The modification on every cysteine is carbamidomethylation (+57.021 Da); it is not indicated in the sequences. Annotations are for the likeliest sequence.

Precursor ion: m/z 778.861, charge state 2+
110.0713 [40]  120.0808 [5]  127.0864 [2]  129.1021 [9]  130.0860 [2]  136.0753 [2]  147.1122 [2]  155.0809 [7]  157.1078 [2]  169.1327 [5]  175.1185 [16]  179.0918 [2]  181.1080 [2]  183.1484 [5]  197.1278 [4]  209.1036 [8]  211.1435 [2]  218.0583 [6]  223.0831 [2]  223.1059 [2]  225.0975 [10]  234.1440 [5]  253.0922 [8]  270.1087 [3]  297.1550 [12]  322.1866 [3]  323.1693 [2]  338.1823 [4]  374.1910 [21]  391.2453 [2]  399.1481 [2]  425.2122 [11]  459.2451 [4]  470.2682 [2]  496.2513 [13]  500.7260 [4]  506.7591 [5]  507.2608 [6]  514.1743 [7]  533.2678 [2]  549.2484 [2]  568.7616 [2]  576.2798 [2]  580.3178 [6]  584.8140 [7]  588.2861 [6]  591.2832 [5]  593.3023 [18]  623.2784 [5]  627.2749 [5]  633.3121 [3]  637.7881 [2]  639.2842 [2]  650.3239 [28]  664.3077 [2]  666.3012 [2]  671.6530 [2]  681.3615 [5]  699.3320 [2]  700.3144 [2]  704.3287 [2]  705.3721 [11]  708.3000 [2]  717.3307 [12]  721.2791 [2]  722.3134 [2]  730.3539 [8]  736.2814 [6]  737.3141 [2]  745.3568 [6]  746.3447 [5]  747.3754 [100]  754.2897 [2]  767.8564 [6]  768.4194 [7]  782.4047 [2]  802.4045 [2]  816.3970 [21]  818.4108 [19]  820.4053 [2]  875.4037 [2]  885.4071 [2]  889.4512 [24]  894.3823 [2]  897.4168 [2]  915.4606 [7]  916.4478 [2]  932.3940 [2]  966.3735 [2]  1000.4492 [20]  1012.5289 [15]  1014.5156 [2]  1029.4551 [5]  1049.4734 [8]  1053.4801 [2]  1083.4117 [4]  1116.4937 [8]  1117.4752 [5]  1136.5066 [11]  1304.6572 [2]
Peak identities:
m/z 110.0713: H immonium
m/z 127.0864: int(PG-CO)
m/z 136.0753: Y immonium
m/z 155.0809: int(PG)
m/z 157.1078: y1-H2O
m/z 175.1185: y1
m/z 181.1080: int(AH-CO)
m/z 209.1036: int(AH)
m/z 218.0583: int(GC)
m/z 225.0975: int(HS)
m/z 297.1550: int(AAPG)
m/z 323.1693: int(APGP)
m/z 338.1823: y2
m/z 374.1910: y7^2
m/z 425.2122: y3
m/z 496.2513: y4
m/z 576.2798: y5-NH3
m/z 593.3023: y5
m/z 650.3239: y6
m/z 730.3539: y7-NH3
m/z 747.3754: y7
m/z 818.4108: y8
m/z 889.4512: y9
m/z 1049.4734: y10
Proposed sequence: (ac)-IAHSGCAAPGPASYR
Confidence: fairly confident
Monoisotopic mass: 1555.7202 Da; Intensity explained: 51%; Taxon: Homo sapiens; Precursor neutral mass: 1555.707 Da; Order not fixed by the main ion series: I1-G5

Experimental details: The origin of the sample is Homo sapiens. Spectra were acquired by HCD fragmentation.